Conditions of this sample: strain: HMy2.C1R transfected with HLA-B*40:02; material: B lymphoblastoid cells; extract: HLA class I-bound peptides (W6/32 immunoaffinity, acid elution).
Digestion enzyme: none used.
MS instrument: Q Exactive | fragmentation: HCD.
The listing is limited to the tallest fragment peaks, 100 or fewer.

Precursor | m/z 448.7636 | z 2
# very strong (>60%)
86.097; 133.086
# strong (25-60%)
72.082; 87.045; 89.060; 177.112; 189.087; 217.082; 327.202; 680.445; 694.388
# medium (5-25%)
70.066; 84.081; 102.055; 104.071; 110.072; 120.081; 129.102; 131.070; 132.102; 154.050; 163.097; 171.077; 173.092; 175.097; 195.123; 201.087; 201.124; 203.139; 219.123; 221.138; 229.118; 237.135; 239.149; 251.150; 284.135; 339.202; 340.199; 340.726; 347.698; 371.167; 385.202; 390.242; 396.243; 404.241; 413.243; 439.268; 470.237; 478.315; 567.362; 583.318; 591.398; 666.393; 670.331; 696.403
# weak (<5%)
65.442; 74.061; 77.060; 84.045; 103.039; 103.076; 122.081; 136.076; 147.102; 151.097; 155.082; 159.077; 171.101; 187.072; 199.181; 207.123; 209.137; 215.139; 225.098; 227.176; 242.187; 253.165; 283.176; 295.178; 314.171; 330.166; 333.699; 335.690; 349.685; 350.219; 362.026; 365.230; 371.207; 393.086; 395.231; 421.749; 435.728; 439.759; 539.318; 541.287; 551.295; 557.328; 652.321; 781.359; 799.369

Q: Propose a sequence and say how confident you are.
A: SELKVHLA
Probability correct: 99%

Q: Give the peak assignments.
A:
Imm-V 72.082
Imm-E-H2O 84.045
Imm-K-NH3 84.081
Imm-L/I 86.097
Imm-E 102.055
Imm-H 110.072
a2 189.087
y2 203.139
b2 217.082
b3 330.166
y3 340.199
y6 2+ 340.726
b6 2+ 347.698
int. VHL 350.219
int. KVH 365.230
b7-H2O 2+ 395.231
y7-H2O 2+ 396.243
b7 2+ 404.241
y4 439.268
p-H2O 2+ 439.759
int. LKVH 478.315
b5-H2O 539.318
b5 557.328
y5 567.362
a6 666.393
y6 680.445
b6 694.388

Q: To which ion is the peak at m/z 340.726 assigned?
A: The peak at m/z 340.726 belongs to y6 2+, i.e. the last 6 residues (LKVHLA), charge 2+.